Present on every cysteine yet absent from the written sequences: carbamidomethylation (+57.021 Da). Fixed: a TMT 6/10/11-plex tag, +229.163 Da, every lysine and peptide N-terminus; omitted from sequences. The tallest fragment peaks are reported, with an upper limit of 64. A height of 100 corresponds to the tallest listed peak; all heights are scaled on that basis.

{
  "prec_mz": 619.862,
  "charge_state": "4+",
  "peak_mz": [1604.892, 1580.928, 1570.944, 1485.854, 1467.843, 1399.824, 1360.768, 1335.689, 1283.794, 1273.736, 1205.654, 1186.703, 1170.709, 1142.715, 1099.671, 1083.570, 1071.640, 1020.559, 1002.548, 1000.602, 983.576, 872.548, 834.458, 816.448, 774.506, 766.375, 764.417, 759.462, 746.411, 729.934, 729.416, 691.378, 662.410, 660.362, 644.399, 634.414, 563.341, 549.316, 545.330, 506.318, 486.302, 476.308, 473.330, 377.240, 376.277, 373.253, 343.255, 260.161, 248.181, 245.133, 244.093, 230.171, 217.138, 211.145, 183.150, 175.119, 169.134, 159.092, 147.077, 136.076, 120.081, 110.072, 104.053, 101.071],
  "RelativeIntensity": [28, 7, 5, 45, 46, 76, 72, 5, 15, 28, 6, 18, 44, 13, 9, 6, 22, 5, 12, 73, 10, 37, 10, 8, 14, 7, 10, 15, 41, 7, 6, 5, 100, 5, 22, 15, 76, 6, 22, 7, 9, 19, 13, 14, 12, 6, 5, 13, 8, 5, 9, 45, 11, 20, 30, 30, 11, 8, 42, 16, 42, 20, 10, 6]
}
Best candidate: FVSVPIIMSSSVPEKIER
Confidence: 0.99
PTMs: only the fixed ones | Elemental formula: C107[13C]8H192N24[15N]2O31S | Bond coverage: 14 of 17 | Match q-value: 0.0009 | Observed mass: 2475.419 Da
Peak identities:
- y1+, 175.119
- y4+, 774.506
- y6+, 1000.602
- y7+, 1099.671
- y8+, 1186.703
- y9+, 1273.736
- y10+, 1360.768
- y11++, 746.411
- y12+, 1604.892
- b1+, 377.240
- b2+, 476.308
- b3+, 563.341
- b4+, 662.410
- b5+, 759.462
- b6+, 872.548
- y6-NH3+, 983.576
- b3-H2O+, 545.330
- b4-H2O+, 644.399
- a4+, 634.414
- internal-PI-CO, 183.150
- internal-PI, 211.145
- internal-IM-CO, 217.138
- internal-IM, 245.133
- M immonium, 104.053
- F immonium, 120.081
- cleaved tag, 230.171

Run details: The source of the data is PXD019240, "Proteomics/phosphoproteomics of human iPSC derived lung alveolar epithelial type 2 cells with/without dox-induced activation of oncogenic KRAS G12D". Organism of origin: Homo sapiens. Sample conditions: strain: iPSC line with NKX2-1 GFP and SFTPC tdTomato reporters; material: iPSC-derived alveolar epithelial type 2 cells; genotype: doxycycline-inducible KRAS G12D in AAVS1; extract: whole proteome; tmt mix: doxycycline vs vehicle. The sample was digested using trypsin. Data were collected on Q Exactive HF-X. Charge deconvolution was applied to those fragments whose charge was readable.